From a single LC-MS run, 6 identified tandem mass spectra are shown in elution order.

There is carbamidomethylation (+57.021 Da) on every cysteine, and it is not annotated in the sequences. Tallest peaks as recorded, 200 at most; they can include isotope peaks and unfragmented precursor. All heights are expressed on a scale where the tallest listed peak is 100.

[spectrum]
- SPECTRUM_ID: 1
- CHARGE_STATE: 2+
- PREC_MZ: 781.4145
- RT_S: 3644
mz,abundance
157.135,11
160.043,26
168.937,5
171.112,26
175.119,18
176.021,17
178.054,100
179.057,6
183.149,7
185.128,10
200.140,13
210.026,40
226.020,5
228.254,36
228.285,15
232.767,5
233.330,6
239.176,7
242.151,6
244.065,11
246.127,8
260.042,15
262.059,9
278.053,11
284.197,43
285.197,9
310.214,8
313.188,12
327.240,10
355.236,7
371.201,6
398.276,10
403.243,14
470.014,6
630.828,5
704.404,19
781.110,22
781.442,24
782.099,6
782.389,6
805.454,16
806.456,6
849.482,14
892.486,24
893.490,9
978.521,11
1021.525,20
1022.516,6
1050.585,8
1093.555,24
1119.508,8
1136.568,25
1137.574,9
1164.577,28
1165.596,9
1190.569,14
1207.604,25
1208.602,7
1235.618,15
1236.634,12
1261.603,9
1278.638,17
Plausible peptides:
- GILAADESTSTIGK[Carbamyl]R (90%)
Formula: C64H112N20O25
Protein: Structure-specific endonuclease subunit SLX1 homolog (DBV15_02247, A0A4S2KTV7)
Fragment annotation: 175.119 y1, 403.243 y3, 704.404 y6, 805.454 y7, 892.486 y8, 1021.525 y9, 1136.568 y10, 1207.604 y11, 1278.638 y12, 171.112 b2, 284.197 b3, 355.236 b4, 1119.508 y10-NH3, 1190.569 y11-NH3, 1261.603 y12-NH3, 327.240 a4, 806.456 y7 13C, 893.490 y8 13C, 1137.574 y10 13C, 1208.602 y11 13C

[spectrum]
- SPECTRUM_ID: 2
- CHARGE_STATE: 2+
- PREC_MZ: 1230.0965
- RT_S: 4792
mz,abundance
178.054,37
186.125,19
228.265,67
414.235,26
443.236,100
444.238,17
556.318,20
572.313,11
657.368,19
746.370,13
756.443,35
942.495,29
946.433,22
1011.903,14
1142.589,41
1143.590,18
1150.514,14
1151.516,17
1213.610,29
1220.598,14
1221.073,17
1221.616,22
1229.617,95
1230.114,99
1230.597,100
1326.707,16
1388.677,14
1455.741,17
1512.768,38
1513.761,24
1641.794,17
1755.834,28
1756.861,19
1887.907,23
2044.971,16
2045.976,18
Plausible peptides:
- GKLDGTTN[Deamidated]EGELTAEADVTLPNGR (85%)
Formula: C101H167N29O42
Protein: Apolipophorins (DBV15_00558, A0A4S2KSG0)
Fragment annotation: 443.236 y4, 556.318 y5, 657.368 y6, 756.443 y7, 942.495 y9, 1142.589 y11, 1887.907 y18, 186.125 b2, 414.235 b4, 572.313 b6, 1388.677 b14, 1221.073 parent-H2O²⁺, 1221.616 parent-NH3²⁺, 1230.114 parent²⁺, 444.238 y4 13C, 1143.590 y11 13C

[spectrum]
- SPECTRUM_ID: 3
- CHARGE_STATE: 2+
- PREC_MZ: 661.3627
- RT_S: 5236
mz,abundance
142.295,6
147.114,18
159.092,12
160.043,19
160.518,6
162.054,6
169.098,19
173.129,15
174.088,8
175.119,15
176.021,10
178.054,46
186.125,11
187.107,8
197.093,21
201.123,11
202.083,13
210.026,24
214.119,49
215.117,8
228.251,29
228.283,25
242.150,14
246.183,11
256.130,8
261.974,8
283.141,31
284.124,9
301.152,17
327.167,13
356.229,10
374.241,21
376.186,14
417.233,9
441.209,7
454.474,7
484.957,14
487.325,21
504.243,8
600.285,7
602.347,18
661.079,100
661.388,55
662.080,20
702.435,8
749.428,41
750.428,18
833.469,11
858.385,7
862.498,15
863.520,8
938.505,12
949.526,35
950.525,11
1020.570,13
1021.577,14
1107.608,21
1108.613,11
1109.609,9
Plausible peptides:
- VNSASIFDIQVK with an M+1 precursor (99%)
Formula: C59H97N15O19
Protein: Alpha-1,4 glucan phosphorylase (LOC112461106, A0A6J1QHX1)
Fragment annotation: 147.114 y1, 246.183 y2, 374.241 y3, 487.325 y4, 602.347 y5, 749.428 y6, 862.498 y7, 949.526 y8, 1020.570 y9, 1107.608 y10, 214.119 b2, 301.152 b3, 356.229 y3-H2O, 197.093 b2-NH3, 283.141 b3-H2O, 284.124 b3-NH3, 441.209 b5-H2O, 186.125 a2, 173.129 int(SI-CO), 174.088 int(NS-CO), 201.123 int(SI), 202.083 int(NS), 242.150 int(IQ), 376.186 int(IFD), 504.243 int(FDIQ), 750.428 y6 13C, 950.525 y8 13C, 1021.577 y9 13C, 1108.613 y10 13C, 1109.609 y10 13C2

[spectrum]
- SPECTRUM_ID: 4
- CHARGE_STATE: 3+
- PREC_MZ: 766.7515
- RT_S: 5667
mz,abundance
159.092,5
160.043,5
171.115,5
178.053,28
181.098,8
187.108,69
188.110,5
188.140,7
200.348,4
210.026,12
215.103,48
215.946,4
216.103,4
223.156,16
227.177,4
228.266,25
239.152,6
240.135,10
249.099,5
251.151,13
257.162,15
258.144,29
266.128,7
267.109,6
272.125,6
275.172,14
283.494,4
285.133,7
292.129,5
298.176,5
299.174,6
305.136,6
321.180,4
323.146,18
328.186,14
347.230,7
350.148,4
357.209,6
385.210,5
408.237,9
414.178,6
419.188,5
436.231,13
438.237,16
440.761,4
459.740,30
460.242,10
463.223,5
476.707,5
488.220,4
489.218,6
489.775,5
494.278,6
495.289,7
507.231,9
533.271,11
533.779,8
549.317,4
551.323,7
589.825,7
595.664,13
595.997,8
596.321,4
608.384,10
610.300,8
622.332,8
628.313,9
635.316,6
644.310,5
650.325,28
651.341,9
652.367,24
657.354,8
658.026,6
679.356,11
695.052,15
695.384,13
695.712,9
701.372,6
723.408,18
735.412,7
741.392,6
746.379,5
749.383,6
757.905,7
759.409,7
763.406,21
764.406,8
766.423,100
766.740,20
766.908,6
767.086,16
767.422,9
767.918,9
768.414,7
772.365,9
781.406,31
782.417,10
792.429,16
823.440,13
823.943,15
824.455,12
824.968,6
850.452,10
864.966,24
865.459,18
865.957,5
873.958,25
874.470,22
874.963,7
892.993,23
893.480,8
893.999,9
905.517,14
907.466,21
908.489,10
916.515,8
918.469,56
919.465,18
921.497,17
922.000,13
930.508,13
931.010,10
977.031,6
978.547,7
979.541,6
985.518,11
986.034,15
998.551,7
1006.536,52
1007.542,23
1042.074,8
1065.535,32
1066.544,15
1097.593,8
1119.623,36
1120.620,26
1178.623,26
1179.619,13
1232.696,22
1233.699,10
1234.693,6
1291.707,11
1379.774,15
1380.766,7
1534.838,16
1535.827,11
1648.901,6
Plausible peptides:
- DVIGQHISGVILFHETLYQK with an M+1 precursor (99%)
Formula: C106H165N27O30
Fragment annotation: 275.172 y2, 438.237 y3, 551.323 y4, 652.367 y5, 781.406 y6, 918.469 y7, 459.740 y7²⁺, 1065.535 y8, 533.271 y8²⁺, 1178.623 y9, 589.825 y9²⁺, 1291.707 y10, 1534.838 y13, 892.993 y15²⁺, 985.518 y17²⁺, 657.354 y17³⁺, 1042.074 y18²⁺, 695.052 y18³⁺, 215.103 b2, 328.186 b3, 385.210 b4, 650.325 b6, 763.406 b7, 850.452 b8, 907.466 b9, 1006.536 b10, 1119.623 b11, 1232.696 b12, 1379.774 b13, 823.440 b15²⁺, 873.958 b16²⁺, 930.508 b17²⁺, 257.162 y2-H2O, 258.144 y2-NH3, 759.409 y13-NH3²⁺, 977.031 y17-NH3²⁺, 746.379 b7-NH3, 864.966 b16-H2O²⁺, 921.497 b17-H2O²⁺, 187.108 a2, 622.332 a6, 735.412 a7, 171.115 int(IG), 223.156 int(HI-CO), 227.177 int(IL), 249.099 int(HE-H2O), 251.151 int(HI), 266.128 int(QH), 267.109 int(HE), 285.133 int(FH), 292.129 int(YQ), 299.174 int(IGQ), 323.146 int(GQH), 414.178 int(FHE), 436.231 int(IGQH), 188.110 a2 13C, 460.242 y7²⁺ 13C, 695.384 y18³⁺ 13C, 695.712 y18³⁺ 13C2, 764.406 b7 13C, 823.943 b15²⁺ 13C, 919.465 y7 13C, 922.000 b17-H2O²⁺ 13C, 931.010 b17²⁺ 13C, 1007.542 b10 13C, 1066.544 y8 13C, 1120.620 b11 13C, 1179.619 y9 13C, 1233.699 b12 13C, 1234.693 b12 13C2, 1380.766 b13 13C

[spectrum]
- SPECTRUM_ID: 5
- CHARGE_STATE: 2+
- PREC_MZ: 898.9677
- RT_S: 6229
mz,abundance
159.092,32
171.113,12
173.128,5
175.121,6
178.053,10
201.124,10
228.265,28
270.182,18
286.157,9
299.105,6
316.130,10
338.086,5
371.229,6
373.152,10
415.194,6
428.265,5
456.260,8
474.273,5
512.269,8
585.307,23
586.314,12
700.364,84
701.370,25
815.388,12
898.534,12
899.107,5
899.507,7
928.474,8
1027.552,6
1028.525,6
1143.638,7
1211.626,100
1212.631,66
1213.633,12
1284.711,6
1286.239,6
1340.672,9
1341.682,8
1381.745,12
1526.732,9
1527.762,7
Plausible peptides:
- GLVWEPSVLDPEEGIR with an M+1 precursor (99%)
Formula: C81H126N20O26
Fragment annotation: 175.121 y1, 474.273 y4, 700.364 y6, 815.388 y7, 928.474 y8, 1027.552 y9, 1211.626 y11, 1340.672 y12, 1526.732 y13, 171.113 b2, 270.182 b3, 456.260 b4, 585.307 b5, 428.265 a4, 286.157 int(VW), 316.130 int(WE), 512.269 int(PSVLD), 159.092 imm. W, 586.314 b5 13C, 701.370 y6 13C, 1212.631 y11 13C, 1213.633 y11 13C2, 1341.682 y12 13C

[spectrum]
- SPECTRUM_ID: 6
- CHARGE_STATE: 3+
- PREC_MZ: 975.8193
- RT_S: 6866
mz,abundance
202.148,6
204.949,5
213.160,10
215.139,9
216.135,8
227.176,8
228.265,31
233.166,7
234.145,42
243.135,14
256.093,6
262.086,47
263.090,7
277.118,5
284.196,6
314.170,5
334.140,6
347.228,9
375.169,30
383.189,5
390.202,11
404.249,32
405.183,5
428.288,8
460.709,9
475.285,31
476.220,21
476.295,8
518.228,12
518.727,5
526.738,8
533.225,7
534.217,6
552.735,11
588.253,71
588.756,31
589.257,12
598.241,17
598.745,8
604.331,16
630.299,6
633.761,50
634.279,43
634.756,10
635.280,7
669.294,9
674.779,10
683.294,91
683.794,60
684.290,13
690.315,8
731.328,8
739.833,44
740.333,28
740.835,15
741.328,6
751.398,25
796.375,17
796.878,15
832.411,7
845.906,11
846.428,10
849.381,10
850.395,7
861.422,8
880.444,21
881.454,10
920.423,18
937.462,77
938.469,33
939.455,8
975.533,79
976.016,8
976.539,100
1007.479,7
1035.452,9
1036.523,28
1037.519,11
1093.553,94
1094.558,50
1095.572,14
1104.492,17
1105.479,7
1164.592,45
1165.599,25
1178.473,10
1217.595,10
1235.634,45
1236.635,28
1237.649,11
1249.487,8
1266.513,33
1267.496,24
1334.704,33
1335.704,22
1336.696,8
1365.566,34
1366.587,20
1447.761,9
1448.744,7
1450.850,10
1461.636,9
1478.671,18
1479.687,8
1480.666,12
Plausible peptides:
- N[Deamidated]MITGTSQADCAVLIVAAGIGEFEAGISK with an M+1 precursor (85%)
Formula: C125H206N32O44S2
Protein: Elongation factor 1-alpha (LOC112466703, A0A6J1R7S8)
Fragment annotation: 234.145 y2, 347.228 y3, 404.249 y4, 475.285 y5, 604.331 y6, 751.398 y7, 880.444 y8, 937.462 y9, 518.228 b5, 216.135 y2-H2O, 920.423 y9-NH3, 881.454 y8 13C, 938.469 y9 13C

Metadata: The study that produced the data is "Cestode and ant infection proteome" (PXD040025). The origin of the sample is Temnothorax nylanderi. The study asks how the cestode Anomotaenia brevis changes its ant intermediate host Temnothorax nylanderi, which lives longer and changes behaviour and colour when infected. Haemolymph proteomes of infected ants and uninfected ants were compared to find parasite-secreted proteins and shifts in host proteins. Haemolymph in ammonium bicarbonate, reduced (DTT), alkylated (iodoacetamide), LysC/trypsin digested, C18 StageTip; nanoLC 50 cm C18, 90 min gradient, Orbitrap Exploris 480 Top20 DDA with HCD. Enzyme used for proteolysis: trypsin. Fragment ions were generated by HCD.